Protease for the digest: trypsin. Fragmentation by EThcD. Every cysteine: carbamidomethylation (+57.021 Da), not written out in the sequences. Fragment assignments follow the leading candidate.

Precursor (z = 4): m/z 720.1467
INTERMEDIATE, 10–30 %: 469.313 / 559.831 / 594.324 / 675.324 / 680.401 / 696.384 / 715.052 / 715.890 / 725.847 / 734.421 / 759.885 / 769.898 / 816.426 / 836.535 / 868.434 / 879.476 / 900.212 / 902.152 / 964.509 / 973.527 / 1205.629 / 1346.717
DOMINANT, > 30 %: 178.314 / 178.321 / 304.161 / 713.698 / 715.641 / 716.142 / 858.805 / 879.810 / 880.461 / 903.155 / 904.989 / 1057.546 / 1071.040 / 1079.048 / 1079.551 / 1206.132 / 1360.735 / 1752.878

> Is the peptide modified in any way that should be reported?
No modification to report.

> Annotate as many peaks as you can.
{"y_2+": 304.161, "c_5+": 469.313, "b_12++": 559.831, "b_14++": 680.401, "precursor-H2O++++": 715.641, "precursor-NH3++++": 715.890, "precursor-NH3++++ isotope": 716.142, "y_13++": 759.885, "y_14++": 816.426, "c_9+": 836.535, "y_24+++": 879.476, "y_24+++ isotope": 879.810, "y_15++": 880.461, "y_25+++": 903.155, "c_18++": 904.989, "z_17++": 964.509, "y_8+": 973.527, "z_19++": 1057.546, "z_22++": 1205.629, "z_22++ isotope": 1206.132, "c_26++": 1360.735}

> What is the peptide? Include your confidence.
AVAPLKPAADAIQLDSTELSIEQVLER - 0.99

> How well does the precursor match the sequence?
The theoretical value, m/z 720.1447, yields a relative error of +2.8 ppm.

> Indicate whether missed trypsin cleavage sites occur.
No missed cleavages.

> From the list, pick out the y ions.
y2, y8, y13, y14, y15, y24 and y25.

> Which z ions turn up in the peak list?
z17, z19 and z22.